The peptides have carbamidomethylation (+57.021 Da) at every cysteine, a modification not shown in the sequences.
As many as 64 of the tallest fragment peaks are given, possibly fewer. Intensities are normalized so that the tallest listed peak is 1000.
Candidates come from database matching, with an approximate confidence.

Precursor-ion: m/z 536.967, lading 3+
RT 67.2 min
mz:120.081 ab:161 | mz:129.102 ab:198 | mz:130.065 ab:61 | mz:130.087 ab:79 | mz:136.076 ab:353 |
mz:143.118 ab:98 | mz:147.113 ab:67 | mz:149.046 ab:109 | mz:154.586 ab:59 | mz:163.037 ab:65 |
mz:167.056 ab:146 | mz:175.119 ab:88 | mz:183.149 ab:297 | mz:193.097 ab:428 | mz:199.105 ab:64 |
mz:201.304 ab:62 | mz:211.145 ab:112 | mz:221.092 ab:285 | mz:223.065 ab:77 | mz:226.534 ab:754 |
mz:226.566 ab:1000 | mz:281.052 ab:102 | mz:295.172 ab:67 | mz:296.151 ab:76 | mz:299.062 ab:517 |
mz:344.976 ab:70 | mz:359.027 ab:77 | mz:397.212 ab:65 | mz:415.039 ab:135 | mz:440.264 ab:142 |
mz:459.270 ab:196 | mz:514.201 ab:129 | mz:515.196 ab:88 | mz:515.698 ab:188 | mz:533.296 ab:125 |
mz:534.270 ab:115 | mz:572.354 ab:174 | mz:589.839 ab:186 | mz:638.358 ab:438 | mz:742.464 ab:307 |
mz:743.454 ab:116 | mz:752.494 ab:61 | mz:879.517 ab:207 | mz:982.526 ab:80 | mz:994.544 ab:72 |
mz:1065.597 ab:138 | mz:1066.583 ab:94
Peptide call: GYIPLADHGLIGNLR - confident, 99%
Molecular formula: C73H117N21O20; Intensity explained: 39%; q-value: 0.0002; Protein: Glycoside hydrolase family 15 protein (DAEQUDRAFT_726619, A0A165QEI2); Protein positions: 14-28; Measured neutral mass: 1607.879 Da; Residues the ladder does not order: G1-Y2, G9-L10, G12-L14
Ion assignments:
mz:120.081 ab:161 n/a | mz:129.102 ab:198 n/a | mz:130.065 ab:61 n/a | mz:130.087 ab:79 n/a | mz:136.076 ab:353 imm Y |
mz:143.118 ab:98 n/a | mz:147.113 ab:67 n/a | mz:149.046 ab:109 n/a | mz:154.586 ab:59 n/a | mz:163.037 ab:65 n/a |
mz:167.056 ab:146 n/a | mz:175.119 ab:88 y1 | mz:183.149 ab:297 n/a | mz:193.097 ab:428 a2 | mz:199.105 ab:64 n/a |
mz:201.304 ab:62 n/a | mz:211.145 ab:112 n/a | mz:221.092 ab:285 b2 | mz:223.065 ab:77 n/a | mz:226.534 ab:754 n/a |
mz:226.566 ab:1000 n/a | mz:281.052 ab:102 n/a | mz:295.172 ab:67 n/a | mz:296.151 ab:76 n/a | mz:299.062 ab:517 n/a |
mz:344.976 ab:70 n/a | mz:359.027 ab:77 n/a | mz:397.212 ab:65 int PLAD | mz:415.039 ab:135 n/a | mz:440.264 ab:142 y8(2+) |
mz:459.270 ab:196 y4 | mz:514.201 ab:129 n/a | mz:515.196 ab:88 n/a | mz:515.698 ab:188 n/a | mz:533.296 ab:125 y10(2+) |
mz:534.270 ab:115 int PLADH | mz:572.354 ab:174 y5 | mz:589.839 ab:186 y11(2+) | mz:638.358 ab:438 y12(2+) | mz:742.464 ab:307 y7 |
mz:743.454 ab:116 n/a | mz:752.494 ab:61 n/a | mz:879.517 ab:207 y8 | mz:982.526 ab:80 n/a | mz:994.544 ab:72 y9 |
mz:1065.597 ab:138 y10 | mz:1066.583 ab:94 n/a

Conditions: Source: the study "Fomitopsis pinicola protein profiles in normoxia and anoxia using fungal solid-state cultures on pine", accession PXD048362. Sample species: Fomitopsis pinicola. Digestion of the proteins employed trypsin. Source instrument: Orbitrap Exploris 480.